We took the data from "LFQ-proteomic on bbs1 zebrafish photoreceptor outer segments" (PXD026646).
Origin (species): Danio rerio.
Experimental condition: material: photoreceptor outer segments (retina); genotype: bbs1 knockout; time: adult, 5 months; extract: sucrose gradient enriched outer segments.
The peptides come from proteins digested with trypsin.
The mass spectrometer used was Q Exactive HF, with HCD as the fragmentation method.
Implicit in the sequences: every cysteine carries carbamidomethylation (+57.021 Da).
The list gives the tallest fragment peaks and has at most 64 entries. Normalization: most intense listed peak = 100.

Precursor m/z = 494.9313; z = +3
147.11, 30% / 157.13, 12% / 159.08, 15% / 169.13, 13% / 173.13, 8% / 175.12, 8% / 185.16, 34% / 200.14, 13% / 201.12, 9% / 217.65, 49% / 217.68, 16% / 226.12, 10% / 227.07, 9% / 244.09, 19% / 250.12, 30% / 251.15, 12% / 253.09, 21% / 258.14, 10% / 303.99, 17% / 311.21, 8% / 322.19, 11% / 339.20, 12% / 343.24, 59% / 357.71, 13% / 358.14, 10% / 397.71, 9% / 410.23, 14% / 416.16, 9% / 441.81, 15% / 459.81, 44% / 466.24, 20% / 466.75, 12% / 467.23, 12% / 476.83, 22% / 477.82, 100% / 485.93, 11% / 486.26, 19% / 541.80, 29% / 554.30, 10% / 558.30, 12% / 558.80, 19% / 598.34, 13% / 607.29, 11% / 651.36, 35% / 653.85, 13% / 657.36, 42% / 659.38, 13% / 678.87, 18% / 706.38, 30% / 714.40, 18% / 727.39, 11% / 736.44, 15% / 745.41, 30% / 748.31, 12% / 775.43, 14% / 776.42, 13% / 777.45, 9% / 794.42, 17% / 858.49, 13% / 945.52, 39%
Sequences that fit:
* ASEIHSLSSLDPVK	firm
Mods: none
Formula: C64H107N17O23
Monoisotopic mass: 1481.7726 Da
Error: -0.3 ppm
Share of listed intensity explained: 26%
Bonds covered: 9 of 13
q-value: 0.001
Protein match: Prenylcysteine oxidase 1 isoform X1 (pcyox1, A0AC58GK31)
Measured neutral mass: 1481.772 Da
Residues whose order the peaks leave open: S8-D11, P12-V13
Matched peaks:
147.11, 30% [y1] / 157.13, 12% [unassigned] / 159.08, 15% [b2] / 169.13, 13% [unassigned] / 173.13, 8% [unassigned] / 175.12, 8% [unassigned] / 185.16, 34% [unassigned] / 200.14, 13% [unassigned] / 201.12, 9% [unassigned] / 217.65, 49% [unassigned] / 217.68, 16% [unassigned] / 226.12, 10% [unassigned] / 227.07, 9% [unassigned] / 244.09, 19% [unassigned] / 250.12, 30% [unassigned] / 251.15, 12% [unassigned] / 253.09, 21% [unassigned] / 258.14, 10% [unassigned] / 303.99, 17% [unassigned] / 311.21, 8% [unassigned] / 322.19, 11% [unassigned] / 339.20, 12% [unassigned] / 343.24, 59% [y3] / 357.71, 13% [unassigned] / 358.14, 10% [unassigned] / 397.71, 9% [unassigned] / 410.23, 14% [unassigned] / 416.16, 9% [unassigned] / 441.81, 15% [unassigned] / 459.81, 44% [unassigned] / 466.24, 20% [unassigned] / 466.75, 12% [unassigned] / 467.23, 12% [int(SEIH)] / 476.83, 22% [unassigned] / 477.82, 100% [unassigned] / 485.93, 11% [unassigned] / 486.26, 19% [unassigned] / 541.80, 29% [y10(2+)] / 554.30, 10% [unassigned] / 558.30, 12% [unassigned] / 558.80, 19% [unassigned] / 598.34, 13% [y11(2+)] / 607.29, 11% [b6-H2O] / 651.36, 35% [unassigned] / 653.85, 13% [y12-H2O(2+)] / 657.36, 42% [unassigned] / 659.38, 13% [unassigned] / 678.87, 18% [unassigned] / 706.38, 30% [y13(2+)] / 714.40, 18% [unassigned] / 727.39, 11% [y7-H2O] / 736.44, 15% [unassigned] / 745.41, 30% [y7] / 748.31, 12% [unassigned] / 775.43, 14% [unassigned] / 776.42, 13% [unassigned] / 777.45, 9% [unassigned] / 794.42, 17% [unassigned] / 858.49, 13% [y8] / 945.52, 39% [y9]